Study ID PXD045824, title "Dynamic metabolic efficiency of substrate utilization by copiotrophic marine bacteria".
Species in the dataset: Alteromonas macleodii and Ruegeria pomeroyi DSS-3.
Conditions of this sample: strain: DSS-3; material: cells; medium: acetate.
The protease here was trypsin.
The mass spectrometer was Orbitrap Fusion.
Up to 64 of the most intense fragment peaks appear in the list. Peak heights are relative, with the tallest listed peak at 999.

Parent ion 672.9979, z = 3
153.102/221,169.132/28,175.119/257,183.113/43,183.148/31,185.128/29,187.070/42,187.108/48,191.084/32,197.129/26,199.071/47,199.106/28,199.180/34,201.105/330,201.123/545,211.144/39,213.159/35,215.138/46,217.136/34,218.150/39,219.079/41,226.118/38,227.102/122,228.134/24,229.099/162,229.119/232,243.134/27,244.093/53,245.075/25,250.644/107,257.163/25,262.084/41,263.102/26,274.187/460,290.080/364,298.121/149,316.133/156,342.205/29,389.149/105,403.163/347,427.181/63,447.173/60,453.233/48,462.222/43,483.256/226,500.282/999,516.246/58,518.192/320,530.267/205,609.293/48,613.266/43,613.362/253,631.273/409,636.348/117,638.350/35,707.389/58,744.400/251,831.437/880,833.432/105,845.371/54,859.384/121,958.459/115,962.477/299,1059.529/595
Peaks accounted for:
- 175.12: y1
- 274.19: y2
- 500.28: y4
- 250.64: y4^2+
- 613.36: y5
- 744.40: y6
- 831.44: y7
- 962.48: y8
- 1059.53: y9
- 530.27: y9^2+
- 229.12: b2
- 389.15: b3
- 518.19: b4
- 631.27: b5
- 859.38: b7
- 958.46: b8
- 257.16: y2-NH3
- 483.26: y4-NH3
- 613.27: b5-H2O
- 201.12: a2
- 169.13: int VP-CO
- 183.15: int LP-CO
- 191.08: int MS-CO
- 197.13: int VP
- 199.11: int PE-CO
- 201.11: int PM-CO
- 211.14: int LP
- 215.14: int EL-CO
- 219.08: int MS
- 227.10: int PE
- 229.10: int PM
- 243.13: int EL
- 262.08: int C(cam)E-CO
- 290.08: int C(cam)E
- 298.12: int PMS-H2O
- 316.13: int PMS
- 403.16: int IC(cam)E
- 447.17: int PMSM
- 516.25: int IC(cam)EL
Best match: DIC(cam)ELLDVPMSMLPEVR
Assignment confidence: firm, 99%
Mass error: -0.6 ppm
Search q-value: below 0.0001
Neutral mass: 2015.972 Da